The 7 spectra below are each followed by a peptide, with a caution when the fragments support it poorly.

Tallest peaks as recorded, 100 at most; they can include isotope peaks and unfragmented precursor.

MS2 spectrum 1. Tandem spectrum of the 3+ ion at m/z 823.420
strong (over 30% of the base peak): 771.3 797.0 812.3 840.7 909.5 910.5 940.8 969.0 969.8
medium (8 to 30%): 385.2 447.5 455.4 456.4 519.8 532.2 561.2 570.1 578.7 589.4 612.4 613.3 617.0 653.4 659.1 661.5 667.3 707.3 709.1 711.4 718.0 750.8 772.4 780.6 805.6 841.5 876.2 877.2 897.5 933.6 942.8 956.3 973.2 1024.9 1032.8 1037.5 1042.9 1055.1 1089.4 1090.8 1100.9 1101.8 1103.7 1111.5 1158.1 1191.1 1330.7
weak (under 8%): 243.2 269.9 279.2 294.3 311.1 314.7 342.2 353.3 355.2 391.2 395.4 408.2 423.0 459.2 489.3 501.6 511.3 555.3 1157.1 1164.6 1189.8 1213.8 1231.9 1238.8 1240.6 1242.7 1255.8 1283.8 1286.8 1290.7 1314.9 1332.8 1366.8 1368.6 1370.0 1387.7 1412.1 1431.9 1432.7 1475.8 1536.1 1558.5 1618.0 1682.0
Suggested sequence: (carb)-LLDFGSLSNLQVTQPTVGM(ox)NFK
Estimated probability: 90%
Other candidates: none in contention
Molecular formula: C109H174N28O35S; Monoisotopic mass: 2467.2417 Da; Share of listed intensity explained: 49%
Ions assigned:
294.3  y2
385.2  b3
391.2  y3-NH3
408.2  y3
455.4  y8++
532.2  b4
555.3  y4
570.1  y10++
589.4  b5
612.4  y5
613.3  y5 isotope
707.3  b13-H2O++
711.4  y6
771.3  b14-H2O++ or b7-H2O
780.6  b14++
797.0  y14++
812.3  y7
840.7  y15++
909.5  y8
910.5  y8 isotope
940.8  y17++
969.0  y18++
1037.5  y9
1042.9  y19++
1103.7  b10
1330.7  b12

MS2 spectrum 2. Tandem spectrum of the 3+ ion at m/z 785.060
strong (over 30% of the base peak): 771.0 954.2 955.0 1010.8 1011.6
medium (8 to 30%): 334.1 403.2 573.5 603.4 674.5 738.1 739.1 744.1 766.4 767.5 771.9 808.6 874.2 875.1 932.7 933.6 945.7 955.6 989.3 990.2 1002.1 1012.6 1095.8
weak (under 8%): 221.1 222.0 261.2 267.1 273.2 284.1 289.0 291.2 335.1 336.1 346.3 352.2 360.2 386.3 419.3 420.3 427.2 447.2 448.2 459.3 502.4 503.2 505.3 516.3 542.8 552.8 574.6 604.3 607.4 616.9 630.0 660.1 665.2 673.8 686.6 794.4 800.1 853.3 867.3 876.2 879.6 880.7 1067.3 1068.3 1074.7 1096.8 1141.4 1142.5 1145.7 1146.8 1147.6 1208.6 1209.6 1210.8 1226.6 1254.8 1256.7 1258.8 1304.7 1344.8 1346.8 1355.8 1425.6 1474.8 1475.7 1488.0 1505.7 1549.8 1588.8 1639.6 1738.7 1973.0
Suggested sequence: YGIIC(cam)MEDLIHEIYTVGK(carb)R
Estimated probability: 85%
Other candidates: none in contention
Molecular formula: C104H165N27O31S2; Monoisotopic mass: 2352.1606 Da; Share of listed intensity explained: 54%
Ions assigned:
334.1  b3
403.2  y3
419.3  a4
447.2  b4
448.2  b4 isotope
502.4  y4
503.2  y4 isotope
573.5  y9++
603.4  y5
604.3  y5 isotope
607.4  b5
630.0  y10++
686.6  y11++
738.1  b12++
744.1  y12++
766.4  y6
767.5  y6 isotope
794.4  b13++
808.6  y13++
867.3  b7
874.2  y14++
879.6  y7
880.7  y7 isotope
954.2  y15++
1010.8  y16++
1067.3  y17++
1095.8  y18++
1145.7  y9
1208.6  b10
1209.6  b10 isotope

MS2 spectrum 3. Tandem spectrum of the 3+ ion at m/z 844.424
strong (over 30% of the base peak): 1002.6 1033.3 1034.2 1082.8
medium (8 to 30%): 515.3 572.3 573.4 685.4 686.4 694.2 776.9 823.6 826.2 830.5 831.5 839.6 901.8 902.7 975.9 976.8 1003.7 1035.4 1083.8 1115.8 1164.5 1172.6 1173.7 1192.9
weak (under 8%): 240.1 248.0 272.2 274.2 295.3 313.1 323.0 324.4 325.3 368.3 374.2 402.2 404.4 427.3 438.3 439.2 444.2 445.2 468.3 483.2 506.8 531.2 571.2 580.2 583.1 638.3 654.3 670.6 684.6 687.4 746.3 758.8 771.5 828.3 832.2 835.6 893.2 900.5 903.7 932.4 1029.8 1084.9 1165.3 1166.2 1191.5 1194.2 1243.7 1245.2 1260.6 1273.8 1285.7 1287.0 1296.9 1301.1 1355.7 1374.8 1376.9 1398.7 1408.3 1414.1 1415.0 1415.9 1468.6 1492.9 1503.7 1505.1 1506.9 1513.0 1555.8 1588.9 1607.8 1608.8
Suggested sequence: FGYVDFESAEDLEKALE(cam)LTGLK
Estimated probability: 60%
Other candidates: FGYVDFESAEDLEK(cam)ALELTGLK (5%)
Positional isomers that this scan does not fully resolve.
Ions assigned for the leading candidate:
368.3  b3
439.2  a4
515.3  y9++
531.2  y5
685.4  y12-NH3++ or y12-H2O++
694.2  y12++
830.5  y7
901.8  y16++ or y8
975.9  y17++
1029.8  y9
1033.3  y18++
1082.8  y19++
1164.5  y20++
1192.9  y21++ or b21++

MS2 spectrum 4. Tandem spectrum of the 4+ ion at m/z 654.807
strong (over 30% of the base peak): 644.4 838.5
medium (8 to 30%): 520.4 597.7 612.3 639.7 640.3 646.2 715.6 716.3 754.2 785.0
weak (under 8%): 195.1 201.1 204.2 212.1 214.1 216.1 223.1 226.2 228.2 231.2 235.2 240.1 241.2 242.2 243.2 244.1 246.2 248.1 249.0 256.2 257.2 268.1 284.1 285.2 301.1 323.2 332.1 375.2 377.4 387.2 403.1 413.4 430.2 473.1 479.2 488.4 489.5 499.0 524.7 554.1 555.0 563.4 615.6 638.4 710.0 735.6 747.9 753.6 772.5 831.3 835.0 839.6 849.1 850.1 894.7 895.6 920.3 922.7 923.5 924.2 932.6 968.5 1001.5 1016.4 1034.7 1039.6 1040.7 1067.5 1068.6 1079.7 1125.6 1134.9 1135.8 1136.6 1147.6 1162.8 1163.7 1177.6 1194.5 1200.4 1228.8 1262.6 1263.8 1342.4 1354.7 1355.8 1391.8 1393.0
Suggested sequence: (carb)-ADKDYHFKVDNDENEHQLSLR
Estimated probability: 55%
Other candidates: ADK(carb)DYHFKVDNDENEHQLSLR (20%)
Positional isomers that this scan does not fully resolve.
Ions assigned for the leading candidate:
377.4  y6++
473.1  b4
488.4  y4
489.5  y4 isotope
563.4  y9++
615.6  y15+++
715.6  y17+++
753.6  y6
785.0  y13++
835.0  y20+++
849.1  y14++
922.7  y15++

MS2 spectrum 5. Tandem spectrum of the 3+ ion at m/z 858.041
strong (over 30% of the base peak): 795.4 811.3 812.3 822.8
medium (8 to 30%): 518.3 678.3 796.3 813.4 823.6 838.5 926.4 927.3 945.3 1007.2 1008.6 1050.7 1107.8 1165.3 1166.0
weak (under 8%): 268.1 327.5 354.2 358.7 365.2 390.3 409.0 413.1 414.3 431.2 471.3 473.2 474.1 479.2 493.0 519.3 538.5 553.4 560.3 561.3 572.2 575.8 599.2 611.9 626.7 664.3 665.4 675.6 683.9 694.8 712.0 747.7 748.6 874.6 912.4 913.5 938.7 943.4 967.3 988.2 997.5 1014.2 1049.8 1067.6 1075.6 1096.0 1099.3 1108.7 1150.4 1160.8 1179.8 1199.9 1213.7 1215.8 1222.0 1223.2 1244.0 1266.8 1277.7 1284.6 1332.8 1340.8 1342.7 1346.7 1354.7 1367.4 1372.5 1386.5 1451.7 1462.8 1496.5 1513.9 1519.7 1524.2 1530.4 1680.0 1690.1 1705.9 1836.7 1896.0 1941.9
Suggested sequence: (carb)-SLDDSC(cam)SQLTSFLYSFC(cam)QQSR
Estimated probability: 40%
Other candidates: none in contention
Ions assigned:
474.1  b4
518.3  y4
519.3  y4 isotope
538.5  y8++
561.3  b5
575.8  b10++
678.3  y5
683.9  b12-H2O++
712.0  y11++
912.4  y7
926.4  y15++
997.5  y16-H2O++
1075.6  y8
1107.8  y18++
1150.4  b10
1165.3  y19++

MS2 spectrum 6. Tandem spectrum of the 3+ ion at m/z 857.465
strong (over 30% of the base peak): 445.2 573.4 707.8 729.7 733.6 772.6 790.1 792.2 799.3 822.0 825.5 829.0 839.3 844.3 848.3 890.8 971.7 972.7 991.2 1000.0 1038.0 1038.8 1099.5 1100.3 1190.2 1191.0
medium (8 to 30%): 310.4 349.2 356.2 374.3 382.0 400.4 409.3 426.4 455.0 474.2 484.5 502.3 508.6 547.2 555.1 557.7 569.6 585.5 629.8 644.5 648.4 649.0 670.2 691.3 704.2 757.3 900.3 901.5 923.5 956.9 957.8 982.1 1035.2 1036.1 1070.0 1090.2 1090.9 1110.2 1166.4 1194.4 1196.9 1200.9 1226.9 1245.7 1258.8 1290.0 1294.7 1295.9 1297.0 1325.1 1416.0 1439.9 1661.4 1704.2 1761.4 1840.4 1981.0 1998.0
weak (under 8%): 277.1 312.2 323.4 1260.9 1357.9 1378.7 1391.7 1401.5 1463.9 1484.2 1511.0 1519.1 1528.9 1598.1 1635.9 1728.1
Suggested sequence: (cam)-AGTLTVEELGATLTSLLAQAQAQAR
Estimated probability: 75%
Other candidates: none in contention
Ions assigned:
356.2  y3-H2O
374.3  y3
400.4  b4
445.2  y4
573.4  y5
629.8  y12++
644.5  y6
648.4  b13-H2O++
707.8  b14++
729.7  b7
772.6  y7
799.3  b16-H2O++
825.5  y8-H2O
900.3  b18++
956.9  y9
957.8  y9 isotope
971.7  b9
972.7  b9 isotope
1000.0  b20++
1090.2  b22-H2O++
1099.5  b22++ or b11
1200.9  b12
1728.1  b17
1998.0  b20

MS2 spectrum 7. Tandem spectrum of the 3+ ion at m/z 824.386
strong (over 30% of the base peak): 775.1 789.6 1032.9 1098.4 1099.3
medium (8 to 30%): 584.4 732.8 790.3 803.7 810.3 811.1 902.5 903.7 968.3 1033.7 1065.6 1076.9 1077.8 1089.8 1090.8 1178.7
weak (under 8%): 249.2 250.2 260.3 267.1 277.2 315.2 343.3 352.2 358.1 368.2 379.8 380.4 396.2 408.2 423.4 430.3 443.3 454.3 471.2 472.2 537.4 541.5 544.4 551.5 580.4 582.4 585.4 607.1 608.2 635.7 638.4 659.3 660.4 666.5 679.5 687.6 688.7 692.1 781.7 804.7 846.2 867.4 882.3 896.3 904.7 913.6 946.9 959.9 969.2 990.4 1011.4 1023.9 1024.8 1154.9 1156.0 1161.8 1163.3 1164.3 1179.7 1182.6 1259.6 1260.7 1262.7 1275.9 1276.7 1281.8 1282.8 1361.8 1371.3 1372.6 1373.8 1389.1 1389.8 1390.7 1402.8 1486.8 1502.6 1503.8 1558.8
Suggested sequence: YLMEEDEDAYK(carb)KQFSQYIK
Estimated probability: 60%
Other candidates: YLMEEDEDAYKK(carb)QFSQYIK (25%)
Positional isomers that this scan does not fully resolve.
Ions assigned for the leading candidate:
249.2  a2
277.2  b2
607.1  y9++
638.4  y5
666.5  b5
679.5  y10-H2O++
781.7  y12++
846.2  y13++
882.3  a7
903.7  y14++
913.6  y7
968.3  y15++
1032.9  y16++
1089.8  y17-NH3++
1098.4  y17++
1163.3  b18++

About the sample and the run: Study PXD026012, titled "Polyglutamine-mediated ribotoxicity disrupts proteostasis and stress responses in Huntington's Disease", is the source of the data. Organisms in this study: Homo sapiens and Mus musculus. Cleaved with trypsin. The fragment scans are low resolution (about ±0.5 m/z).